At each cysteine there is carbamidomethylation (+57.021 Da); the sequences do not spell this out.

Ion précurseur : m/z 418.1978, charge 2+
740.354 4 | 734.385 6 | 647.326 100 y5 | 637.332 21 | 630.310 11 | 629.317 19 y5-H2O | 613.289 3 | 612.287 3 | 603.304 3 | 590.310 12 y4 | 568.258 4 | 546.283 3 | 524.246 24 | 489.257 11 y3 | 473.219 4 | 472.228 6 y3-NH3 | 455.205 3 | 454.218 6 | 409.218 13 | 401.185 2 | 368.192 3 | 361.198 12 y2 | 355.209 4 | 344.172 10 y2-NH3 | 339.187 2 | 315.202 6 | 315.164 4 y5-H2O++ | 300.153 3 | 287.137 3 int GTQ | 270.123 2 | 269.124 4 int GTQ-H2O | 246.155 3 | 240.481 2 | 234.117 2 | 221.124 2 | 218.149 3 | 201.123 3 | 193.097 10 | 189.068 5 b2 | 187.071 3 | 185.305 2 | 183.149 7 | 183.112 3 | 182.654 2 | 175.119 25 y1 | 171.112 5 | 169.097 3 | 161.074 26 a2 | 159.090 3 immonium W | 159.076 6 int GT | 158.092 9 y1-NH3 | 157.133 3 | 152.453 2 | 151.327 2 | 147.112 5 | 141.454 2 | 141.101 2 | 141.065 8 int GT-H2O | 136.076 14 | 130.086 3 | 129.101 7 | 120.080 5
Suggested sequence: GMGTQWR
Confidence: 99%
Modified residues: none | Monoisotopic mass: 834.3807 Da | Precursor error: +0.5 ppm | Source protein: Fatty acid synthase (FASN, P49327) | Taxon: Homo sapiens | Observed mass: 834.381 Da | Residues the ladder does not order: G1-M2

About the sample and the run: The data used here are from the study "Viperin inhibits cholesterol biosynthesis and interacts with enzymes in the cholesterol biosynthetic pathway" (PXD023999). The sample was obtained from Homo sapiens. The sample: strain: HEK293T; material: cells; genotype: 3x-FLAG empty vector; treatment: anti-FLAG pull-down; extract: anti-FLAG immunoprecipitation. Proteins were subjected to digestion with trypsin. Instrument used: Orbitrap Fusion. Fragmentation used: HCD.